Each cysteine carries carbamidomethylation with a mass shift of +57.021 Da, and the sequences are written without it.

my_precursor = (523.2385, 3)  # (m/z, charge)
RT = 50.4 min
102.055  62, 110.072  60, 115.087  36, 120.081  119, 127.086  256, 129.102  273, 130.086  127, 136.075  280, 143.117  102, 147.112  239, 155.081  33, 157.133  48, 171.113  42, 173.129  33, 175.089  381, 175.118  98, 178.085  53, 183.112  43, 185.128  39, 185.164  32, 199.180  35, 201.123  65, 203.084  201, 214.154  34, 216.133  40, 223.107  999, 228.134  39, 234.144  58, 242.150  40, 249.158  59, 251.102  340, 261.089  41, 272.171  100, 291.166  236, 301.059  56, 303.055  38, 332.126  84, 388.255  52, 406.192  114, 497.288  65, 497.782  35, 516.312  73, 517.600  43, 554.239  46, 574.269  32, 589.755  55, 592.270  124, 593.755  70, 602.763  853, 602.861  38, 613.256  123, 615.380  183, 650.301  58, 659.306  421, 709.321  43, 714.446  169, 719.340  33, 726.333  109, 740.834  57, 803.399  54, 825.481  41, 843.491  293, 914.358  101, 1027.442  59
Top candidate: SYIPRDEDWN[+0.9840]GSK
Certainty: almost certain, 99%
Mods: deamidation on N10
Formula: C68H98N18O25
Theoretical neutral mass: 1566.6951 Da
Precursor error: -0.9 ppm
Intensity explained: 55%
Observed mass: 1566.694 Da
Fragment assignments: 147.112 (y1); 234.144 (y2); 291.166 (y3); 406.192 (y4); 592.270 (y5); 554.239 (y9++); 602.763 (y10++); 659.306 (y11++); 740.834 (y12++); 251.102 (b2); 129.102 (y1-H2O); 130.086 (y1-NH3); 216.133 (y2-H2O); 593.755 (y10-H2O++); 650.301 (y11-H2O++); 223.107 (a2); 613.256 (int PRDED); 102.055 (imm. E); 136.075 (imm. Y)

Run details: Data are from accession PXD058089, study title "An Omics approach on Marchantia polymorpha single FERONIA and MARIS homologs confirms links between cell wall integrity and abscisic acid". The material is from Marchantia polymorpha. The sample: run type: fraction series; material: thallus with rhizoids; pooled conditions: Tak-1, Tak-2, Mpfer-1, Mpmri-1; extract: strong cation exchange fractionation; fraction: SCX fraction 7. Proteolysis: trypsin. Instrument: Q Exactive Plus (fragmentation by HCD).